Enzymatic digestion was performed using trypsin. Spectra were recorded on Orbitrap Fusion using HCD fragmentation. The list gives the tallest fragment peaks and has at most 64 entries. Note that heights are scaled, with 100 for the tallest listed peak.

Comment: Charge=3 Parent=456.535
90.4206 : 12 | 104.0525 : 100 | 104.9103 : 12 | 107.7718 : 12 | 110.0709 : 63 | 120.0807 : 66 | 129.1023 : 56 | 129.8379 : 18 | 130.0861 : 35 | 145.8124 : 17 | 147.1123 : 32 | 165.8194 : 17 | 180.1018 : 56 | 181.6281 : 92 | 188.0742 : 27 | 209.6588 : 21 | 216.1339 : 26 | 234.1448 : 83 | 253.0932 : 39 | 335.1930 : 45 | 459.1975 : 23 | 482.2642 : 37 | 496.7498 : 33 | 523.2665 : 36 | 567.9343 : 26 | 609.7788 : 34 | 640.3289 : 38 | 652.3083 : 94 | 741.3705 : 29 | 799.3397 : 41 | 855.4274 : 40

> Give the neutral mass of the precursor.
1366.583 Da, i.e. (m/z − 1.00728) × 3.

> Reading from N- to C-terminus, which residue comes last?
Lysine, written K.

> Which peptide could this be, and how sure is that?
{"MEDHNTGTFTSK": 0.99}

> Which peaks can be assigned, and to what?
y(1) at 147.1123, y(2) at 234.1448, y(3) at 335.1930, y(4) at 482.2642, y(6) at 640.3289, y(7) at 741.3705, y(8) at 855.4274, y(9)^2+ at 496.7498, y(1)-H2O at 129.1023, y(1)-NH3 at 130.0861, y(2)-H2O at 216.1339, y(11)-H2O^2+ at 609.7788, int. DH at 253.0932, immonium M at 104.0525, immonium H at 110.0709, immonium F at 120.0807

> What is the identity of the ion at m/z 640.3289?
Ion y(6) is the peak at m/z 640.3289: the last 6 residues (GTFTSK), charge 1+.

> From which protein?
Nucleic acid-binding protein (MGN6.19, F4JXC2), residues 236 to 247 (shared; other genes: 4).